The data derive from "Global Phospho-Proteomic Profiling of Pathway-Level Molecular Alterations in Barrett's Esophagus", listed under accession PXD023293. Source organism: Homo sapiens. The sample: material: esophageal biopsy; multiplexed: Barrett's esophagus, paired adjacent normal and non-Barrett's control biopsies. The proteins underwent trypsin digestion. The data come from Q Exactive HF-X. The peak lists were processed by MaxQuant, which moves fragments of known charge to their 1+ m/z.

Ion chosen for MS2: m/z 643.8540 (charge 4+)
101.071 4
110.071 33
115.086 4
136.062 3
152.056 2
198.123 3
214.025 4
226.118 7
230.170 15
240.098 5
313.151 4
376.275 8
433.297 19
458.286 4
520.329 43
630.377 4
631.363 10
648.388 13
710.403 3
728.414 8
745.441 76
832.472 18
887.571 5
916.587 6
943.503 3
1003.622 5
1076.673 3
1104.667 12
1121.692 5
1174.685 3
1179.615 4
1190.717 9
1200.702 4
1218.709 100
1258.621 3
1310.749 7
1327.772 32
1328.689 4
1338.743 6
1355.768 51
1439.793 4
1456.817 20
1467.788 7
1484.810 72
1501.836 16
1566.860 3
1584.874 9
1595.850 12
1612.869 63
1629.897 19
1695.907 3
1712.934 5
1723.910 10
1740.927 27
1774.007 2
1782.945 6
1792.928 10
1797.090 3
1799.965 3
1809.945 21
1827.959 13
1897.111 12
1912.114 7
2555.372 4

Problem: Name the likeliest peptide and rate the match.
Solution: (tmt)-IK(tmt)SESTNHEQQSPQSGK(tmt) (prob. 99%)

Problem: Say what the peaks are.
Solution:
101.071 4 Imm-Q
110.071 33 Imm-H
115.086 4 n/a
136.062 3 n/a
152.056 2 n/a
198.123 3 int PQ-CO
214.025 4 n/a
226.118 7 int PQ
230.170 15 intact tag
240.098 5 n/a
313.151 4 int QSP
376.275 8 y1+
433.297 19 y2+
458.286 4 n/a
520.329 43 y3+
630.377 4 y4-H2O+
631.363 10 y4-NH3+
648.388 13 y4+
710.403 3 n/a
728.414 8 y5-NH3+
745.441 76 y5+
832.472 18 y6+
887.571 5 n/a
916.587 6 b4+
943.503 3 y7-NH3+
1003.622 5 b5+
1076.673 3 a6+
1104.667 12 b6+
1121.692 5 n/a
1174.685 3 n/a
1179.615 4 n/a
1190.717 9 a7+
1200.702 4 b7-H2O+
1218.709 100 b7+
1258.621 3 n/a
1310.749 7 n/a
1327.772 32 a8+
1328.689 4 n/a
1338.743 6 b8-NH3+
1355.768 51 b8+
1439.793 4 n/a
1456.817 20 a9+
1467.788 7 b9-NH3+
1484.810 72 b9+
1501.836 16 n/a
1566.860 3 n/a
1584.874 9 a10+
1595.850 12 b10-NH3+
1612.869 63 b10+
1629.897 19 n/a
1695.907 3 n/a
1712.934 5 a11+
1723.910 10 b11-NH3+
1740.927 27 b11+
1774.007 2 n/a
1782.945 6 n/a
1792.928 10 n/a
1797.090 3 n/a
1799.965 3 a12+
1809.945 21 b12-H2O+
1827.959 13 b12+
1897.111 12 n/a
1912.114 7 n/a
2555.372 4 n/a